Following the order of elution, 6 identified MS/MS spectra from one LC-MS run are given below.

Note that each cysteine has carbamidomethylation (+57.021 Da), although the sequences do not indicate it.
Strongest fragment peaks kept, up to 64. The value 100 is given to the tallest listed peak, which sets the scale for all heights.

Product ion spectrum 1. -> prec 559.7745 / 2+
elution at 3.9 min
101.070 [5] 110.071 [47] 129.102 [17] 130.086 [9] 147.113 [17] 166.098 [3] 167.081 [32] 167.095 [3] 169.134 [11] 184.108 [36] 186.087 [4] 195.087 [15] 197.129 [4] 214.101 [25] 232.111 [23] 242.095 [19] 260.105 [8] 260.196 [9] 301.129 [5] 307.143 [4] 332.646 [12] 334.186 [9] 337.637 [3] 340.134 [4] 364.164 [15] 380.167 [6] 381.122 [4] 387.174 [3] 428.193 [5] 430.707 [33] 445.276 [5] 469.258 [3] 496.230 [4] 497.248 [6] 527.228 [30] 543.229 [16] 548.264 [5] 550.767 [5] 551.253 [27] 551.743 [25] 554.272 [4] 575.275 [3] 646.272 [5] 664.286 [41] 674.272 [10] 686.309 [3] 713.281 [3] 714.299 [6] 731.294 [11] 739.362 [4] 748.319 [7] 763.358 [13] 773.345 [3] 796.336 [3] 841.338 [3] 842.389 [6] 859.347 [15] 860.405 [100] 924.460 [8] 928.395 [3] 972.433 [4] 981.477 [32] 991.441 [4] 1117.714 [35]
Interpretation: HGGQYMGQLK (almost certain, 99%)
Chemical formula: C48H75N15O14S
Precursor mass error: +0.5 ppm
Matched peaks:
101.070 [5][imm. Q] 110.071 [47][imm. H] 129.102 [17][y1-H2O] 130.086 [9][y1-NH3] 147.113 [17][y1] 166.098 [3][none] 167.081 [32][none] 167.095 [3][a2] 169.134 [11][none] 184.108 [36][none] 186.087 [4][none] 195.087 [15][b2] 197.129 [4][none] 214.101 [25][none] 232.111 [23][none] 242.095 [19][none] 260.105 [8][none] 260.196 [9][y2] 301.129 [5][none] 307.143 [4][none] 332.646 [12][none] 334.186 [9][none] 337.637 [3][b6++] 340.134 [4][none] 364.164 [15][none] 380.167 [6][b4] 381.122 [4][none] 387.174 [3][none] 428.193 [5][none] 430.707 [33][none] 445.276 [5][y4] 469.258 [3][none] 496.230 [4][none] 497.248 [6][none] 527.228 [30][none] 543.229 [16][b5] 548.264 [5][none] 550.767 [5][prec-H2O++] 551.253 [27][none] 551.743 [25][none] 554.272 [4][none] 575.275 [3][none] 646.272 [5][a6] 664.286 [41][none] 674.272 [10][b6] 686.309 [3][none] 713.281 [3][b7-H2O] 714.299 [6][none] 731.294 [11][b7] 739.362 [4][none] 748.319 [7][none] 763.358 [13][none] 773.345 [3][none] 796.336 [3][none] 841.338 [3][b8-H2O] 842.389 [6][none] 859.347 [15][b8] 860.405 [100][none] 924.460 [8][y8] 928.395 [3][none] 972.433 [4][b9] 981.477 [32][y9] 991.441 [4][none] 1117.714 [35][none]

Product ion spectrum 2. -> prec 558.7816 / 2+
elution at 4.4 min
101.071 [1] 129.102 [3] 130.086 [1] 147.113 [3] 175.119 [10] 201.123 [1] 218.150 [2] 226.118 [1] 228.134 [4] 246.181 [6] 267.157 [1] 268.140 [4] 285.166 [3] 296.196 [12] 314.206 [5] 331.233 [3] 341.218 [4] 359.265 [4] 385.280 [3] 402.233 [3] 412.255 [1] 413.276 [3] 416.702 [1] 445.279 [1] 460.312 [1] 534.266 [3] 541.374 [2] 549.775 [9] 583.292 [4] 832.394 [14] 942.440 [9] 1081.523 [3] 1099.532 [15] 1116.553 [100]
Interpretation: QRPSNPFDR (highly likely, 90%)
Chemical formula: C47H73N17O15
Precursor mass error: +1.3 ppm
Matched peaks:
101.071 [1][a1] 129.102 [3][none] 130.086 [1][none] 147.113 [3][none] 175.119 [10][y1] 201.123 [1][none] 218.150 [2][none] 226.118 [1][none] 228.134 [4][none] 246.181 [6][none] 267.157 [1][b2-H2O] 268.140 [4][b2-NH3] 285.166 [3][b2] 296.196 [12][none] 314.206 [5][none] 331.233 [3][none] 341.218 [4][none] 359.265 [4][none] 385.280 [3][none] 402.233 [3][none] 412.255 [1][none] 413.276 [3][none] 416.702 [1][y7++] 445.279 [1][none] 460.312 [1][none] 534.266 [3][y4] 541.374 [2][none] 549.775 [9][prec-H2O++] 583.292 [4][b5] 832.394 [14][y7] 942.440 [9][b8] 1081.523 [3][none] 1099.532 [15][none] 1116.553 [100][prec]

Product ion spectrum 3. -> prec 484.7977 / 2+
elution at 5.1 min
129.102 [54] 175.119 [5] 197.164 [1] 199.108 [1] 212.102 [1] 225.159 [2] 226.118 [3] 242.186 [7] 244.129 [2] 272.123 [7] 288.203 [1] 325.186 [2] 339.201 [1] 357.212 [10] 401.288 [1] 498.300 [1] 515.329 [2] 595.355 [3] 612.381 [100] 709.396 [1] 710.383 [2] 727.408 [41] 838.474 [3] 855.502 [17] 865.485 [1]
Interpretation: LKDPNIIR (almost certain, 99%)
Chemical formula: C43H77N13O12
Precursor mass error: -0.6 ppm
Matched peaks:
129.102 [54][none] 175.119 [5][y1] 197.164 [1][none] 199.108 [1][none] 212.102 [1][int(PN)] 225.159 [2][b2-NH3] 226.118 [3][none] 242.186 [7][b2] 244.129 [2][int(KD)] 272.123 [7][none] 288.203 [1][y2] 325.186 [2][int(PNI)] 339.201 [1][b3-H2O] 357.212 [10][b3] 401.288 [1][y3] 498.300 [1][y4-NH3] 515.329 [2][y4] 595.355 [3][y5-NH3] 612.381 [100][y5] 709.396 [1][y6-H2O] 710.383 [2][y6-NH3] 727.408 [41][y6] 838.474 [3][y7-NH3] 855.502 [17][y7] 865.485 [1][none]

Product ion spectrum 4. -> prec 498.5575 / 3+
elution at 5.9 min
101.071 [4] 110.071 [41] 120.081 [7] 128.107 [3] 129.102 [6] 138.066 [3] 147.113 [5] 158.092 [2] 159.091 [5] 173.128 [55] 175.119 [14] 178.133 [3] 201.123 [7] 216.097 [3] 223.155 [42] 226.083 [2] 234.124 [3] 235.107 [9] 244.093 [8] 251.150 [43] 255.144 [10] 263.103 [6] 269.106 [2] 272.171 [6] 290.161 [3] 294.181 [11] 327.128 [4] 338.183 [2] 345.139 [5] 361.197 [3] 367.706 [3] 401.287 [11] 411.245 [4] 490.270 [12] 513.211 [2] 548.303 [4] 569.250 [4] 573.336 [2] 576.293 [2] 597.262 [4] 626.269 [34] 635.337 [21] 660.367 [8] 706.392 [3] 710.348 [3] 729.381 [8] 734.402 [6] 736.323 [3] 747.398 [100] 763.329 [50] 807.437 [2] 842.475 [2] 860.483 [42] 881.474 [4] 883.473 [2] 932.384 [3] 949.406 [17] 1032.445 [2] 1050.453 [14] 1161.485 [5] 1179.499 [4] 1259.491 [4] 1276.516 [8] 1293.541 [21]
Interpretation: TVNETWHGSCFR (almost certain, 99%)
Chemical formula: C64H92N20O20S
Precursor mass error: -0.7 ppm
Matched peaks:
101.071 [4][none] 110.071 [41][imm. H] 120.081 [7][imm. F] 128.107 [3][none] 129.102 [6][none] 138.066 [3][none] 147.113 [5][none] 158.092 [2][y1-NH3] 159.091 [5][imm. W] 173.128 [55][a2] 175.119 [14][y1] 178.133 [3][none] 201.123 [7][b2] 216.097 [3][int(NE-CO)] 223.155 [42][none] 226.083 [2][int(NE-H2O)] 234.124 [3][none] 235.107 [9][none] 244.093 [8][int(NE)] 251.150 [43][none] 255.144 [10][none] 263.103 [6][none] 269.106 [2][none] 272.171 [6][none] 290.161 [3][none] 294.181 [11][none] 327.128 [4][int(NET-H2O)] 338.183 [2][none] 345.139 [5][int(NET)] 361.197 [3][none] 367.706 [3][none] 401.287 [11][none] 411.245 [4][none] 490.270 [12][none] 513.211 [2][none] 548.303 [4][none] 569.250 [4][y4] 573.336 [2][none] 576.293 [2][none] 597.262 [4][none] 626.269 [34][y5] 635.337 [21][none] 660.367 [8][none] 706.392 [3][none] 710.348 [3][none] 729.381 [8][none] 734.402 [6][none] 736.323 [3][none] 747.398 [100][none] 763.329 [50][y6] 807.437 [2][none] 842.475 [2][none] 860.483 [42][none] 881.474 [4][none] 883.473 [2][none] 932.384 [3][y7-NH3] 949.406 [17][y7] 1032.445 [2][y8-H2O] 1050.453 [14][y8] 1161.485 [5][y9-H2O] 1179.499 [4][y9] 1259.491 [4][none] 1276.516 [8][y10-NH3] 1293.541 [21][y10]

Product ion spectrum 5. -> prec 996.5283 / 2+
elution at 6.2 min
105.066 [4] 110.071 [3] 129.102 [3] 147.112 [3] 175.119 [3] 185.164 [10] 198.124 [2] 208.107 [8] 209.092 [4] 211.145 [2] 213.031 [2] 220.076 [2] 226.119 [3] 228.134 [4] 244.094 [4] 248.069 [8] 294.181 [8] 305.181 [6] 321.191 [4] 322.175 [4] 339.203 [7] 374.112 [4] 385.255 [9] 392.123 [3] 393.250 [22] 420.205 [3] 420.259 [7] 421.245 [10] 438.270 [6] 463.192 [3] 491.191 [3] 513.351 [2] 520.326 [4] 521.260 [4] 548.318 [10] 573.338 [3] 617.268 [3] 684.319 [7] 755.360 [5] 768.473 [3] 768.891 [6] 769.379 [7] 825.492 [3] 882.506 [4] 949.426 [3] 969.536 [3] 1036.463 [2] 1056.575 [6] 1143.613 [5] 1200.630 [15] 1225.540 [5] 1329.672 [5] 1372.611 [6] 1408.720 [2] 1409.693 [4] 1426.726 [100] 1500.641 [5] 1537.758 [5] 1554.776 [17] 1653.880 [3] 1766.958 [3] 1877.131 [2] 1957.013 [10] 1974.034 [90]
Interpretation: QPLVQPEGSSSGGPGTKPLR (almost certain, 99%)
Chemical formula: C85H142N26O29
Precursor mass error: -0.8 ppm
Matched peaks:
105.066 [4][none] 110.071 [3][none] 129.102 [3][none] 147.112 [3][none] 175.119 [3][y1] 185.164 [10][none] 198.124 [2][a2] 208.107 [8][b2-H2O] 209.092 [4][b2-NH3] 211.145 [2][int(PL)] 213.031 [2][none] 220.076 [2][none] 226.119 [3][b2] 228.134 [4][int(VQ)] 244.094 [4][none] 248.069 [8][none] 294.181 [8][none] 305.181 [6][none] 321.191 [4][b3-H2O] 322.175 [4][b3-NH3] 339.203 [7][b3] 374.112 [4][none] 385.255 [9][y3] 392.123 [3][none] 393.250 [22][none] 420.205 [3][none] 420.259 [7][b4-H2O] 421.245 [10][b4-NH3] 438.270 [6][b4] 463.192 [3][none] 491.191 [3][none] 513.351 [2][y4] 520.326 [4][none] 521.260 [4][none] 548.318 [10][b5-H2O] 573.338 [3][none] 617.268 [3][none] 684.319 [7][none] 755.360 [5][none] 768.473 [3][y7] 768.891 [6][y16-H2O++] 769.379 [7][y16-NH3++] 825.492 [3][y8] 882.506 [4][y9] 949.426 [3][none] 969.536 [3][y10] 1036.463 [2][none] 1056.575 [6][y11] 1143.613 [5][y12] 1200.630 [15][y13] 1225.540 [5][none] 1329.672 [5][y14] 1372.611 [6][none] 1408.720 [2][y15-H2O] 1409.693 [4][y15-NH3] 1426.726 [100][y15] 1500.641 [5][none] 1537.758 [5][y16-NH3] 1554.776 [17][y16] 1653.880 [3][none] 1766.958 [3][y18] 1877.131 [2][none] 1957.013 [10][none] 1974.034 [90][none]

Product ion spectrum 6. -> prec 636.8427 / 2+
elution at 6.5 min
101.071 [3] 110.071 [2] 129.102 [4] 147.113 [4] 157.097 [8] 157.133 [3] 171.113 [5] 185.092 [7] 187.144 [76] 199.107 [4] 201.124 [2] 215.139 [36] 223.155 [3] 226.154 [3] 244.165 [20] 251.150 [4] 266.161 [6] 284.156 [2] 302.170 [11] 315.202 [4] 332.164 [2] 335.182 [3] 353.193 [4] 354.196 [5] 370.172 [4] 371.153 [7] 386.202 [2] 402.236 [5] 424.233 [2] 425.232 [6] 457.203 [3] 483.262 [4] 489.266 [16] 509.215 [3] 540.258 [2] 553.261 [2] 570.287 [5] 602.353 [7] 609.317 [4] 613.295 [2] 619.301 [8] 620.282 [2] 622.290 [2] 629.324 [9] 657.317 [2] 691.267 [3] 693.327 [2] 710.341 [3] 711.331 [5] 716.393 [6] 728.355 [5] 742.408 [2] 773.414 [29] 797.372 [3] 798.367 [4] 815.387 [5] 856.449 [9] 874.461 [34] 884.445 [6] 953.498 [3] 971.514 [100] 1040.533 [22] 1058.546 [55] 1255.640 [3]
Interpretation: TLSPTGNISSAPK (almost certain, 99%)
Chemical formula: C54H93N15O20
Precursor mass error: -1.0 ppm
Matched peaks:
101.071 [3][none] 110.071 [2][none] 129.102 [4][y1-H2O] 147.113 [4][y1] 157.097 [8][int(SP-CO)] 157.133 [3][none] 171.113 [5][int(PT-CO)] 185.092 [7][int(SP)] 187.144 [76][a2] 199.107 [4][int(PT)] 201.124 [2][int(LS)] 215.139 [36][b2] 223.155 [3][none] 226.154 [3][y2-H2O] 244.165 [20][y2] 251.150 [4][none] 266.161 [6][none] 284.156 [2][b3-H2O] 302.170 [11][b3] 315.202 [4][y3] 332.164 [2][none] 335.182 [3][none] 353.193 [4][none] 354.196 [5][none] 370.172 [4][int(PTGN)] 371.153 [7][none] 386.202 [2][int(TGNI)] 402.236 [5][y4] 424.233 [2][none] 425.232 [6][none] 457.203 [3][none] 483.262 [4][none] 489.266 [16][y5] 509.215 [3][none] 540.258 [2][none] 553.261 [2][none] 570.287 [5][int(PTGNIS)] 602.353 [7][y6] 609.317 [4][none] 613.295 [2][none] 619.301 [8][none] 620.282 [2][none] 622.290 [2][none] 629.324 [9][none] 657.317 [2][none] 691.267 [3][none] 693.327 [2][none] 710.341 [3][none] 711.331 [5][none] 716.393 [6][y7] 728.355 [5][none] 742.408 [2][none] 773.414 [29][y8] 797.372 [3][none] 798.367 [4][none] 815.387 [5][none] 856.449 [9][y9-H2O] 874.461 [34][y9] 884.445 [6][none] 953.498 [3][y10-H2O] 971.514 [100][y10] 1040.533 [22][y11-H2O] 1058.546 [55][y11] 1255.640 [3][none]

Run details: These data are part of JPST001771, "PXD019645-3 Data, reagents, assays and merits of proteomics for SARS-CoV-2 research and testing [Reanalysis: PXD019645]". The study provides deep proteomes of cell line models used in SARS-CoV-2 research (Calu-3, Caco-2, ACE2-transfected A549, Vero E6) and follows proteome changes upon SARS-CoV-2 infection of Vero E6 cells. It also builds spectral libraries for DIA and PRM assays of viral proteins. Recorded for this sample: material: cells. Digestion: trypsin. Spectra were acquired on Orbitrap Fusion Lumos.